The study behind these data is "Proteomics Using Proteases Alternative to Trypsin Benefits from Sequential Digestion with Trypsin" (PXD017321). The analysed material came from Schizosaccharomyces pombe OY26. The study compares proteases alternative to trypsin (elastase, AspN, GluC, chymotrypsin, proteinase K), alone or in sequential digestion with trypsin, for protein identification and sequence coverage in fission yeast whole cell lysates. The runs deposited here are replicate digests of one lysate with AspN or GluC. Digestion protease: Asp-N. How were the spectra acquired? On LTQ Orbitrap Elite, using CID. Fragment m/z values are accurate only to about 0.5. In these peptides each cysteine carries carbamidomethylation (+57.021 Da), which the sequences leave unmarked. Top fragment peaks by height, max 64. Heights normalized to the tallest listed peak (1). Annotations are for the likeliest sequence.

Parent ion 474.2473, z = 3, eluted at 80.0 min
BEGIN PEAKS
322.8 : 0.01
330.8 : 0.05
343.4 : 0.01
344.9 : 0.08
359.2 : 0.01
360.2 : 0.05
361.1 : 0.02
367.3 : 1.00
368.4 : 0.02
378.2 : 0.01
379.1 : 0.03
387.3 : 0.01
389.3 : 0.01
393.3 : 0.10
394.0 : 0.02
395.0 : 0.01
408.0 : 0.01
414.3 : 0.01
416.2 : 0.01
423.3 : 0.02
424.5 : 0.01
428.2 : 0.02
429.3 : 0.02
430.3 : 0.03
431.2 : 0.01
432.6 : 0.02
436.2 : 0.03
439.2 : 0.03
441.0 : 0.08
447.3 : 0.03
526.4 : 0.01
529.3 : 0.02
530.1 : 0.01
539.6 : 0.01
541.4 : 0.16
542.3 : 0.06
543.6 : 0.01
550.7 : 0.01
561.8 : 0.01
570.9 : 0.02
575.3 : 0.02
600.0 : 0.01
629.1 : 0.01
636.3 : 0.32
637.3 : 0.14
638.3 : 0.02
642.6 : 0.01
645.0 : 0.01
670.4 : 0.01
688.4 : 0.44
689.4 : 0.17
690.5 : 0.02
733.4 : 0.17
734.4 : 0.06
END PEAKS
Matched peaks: [(636.3, "y5"), (733.4, "y6 +P"), (367.3, "y6++"), (441.0, "y7++ +F"), (541.4, "b5"), (688.4, "b6 +F"), (344.9, "b6++"), (393.3, "b7++ +P"), (542.3, "b5 M+1"), (637.3, "y5 M+1"), (689.4, "b6 M+1"), (734.4, "y6 M+1")]
Match: DKIIAFPPGHYY (90%)
PTMs: none
Calculated mass: 1419.7187 Da
Precursor error: +1.0 ppm
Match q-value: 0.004
Neutral mass: 1419.720 Da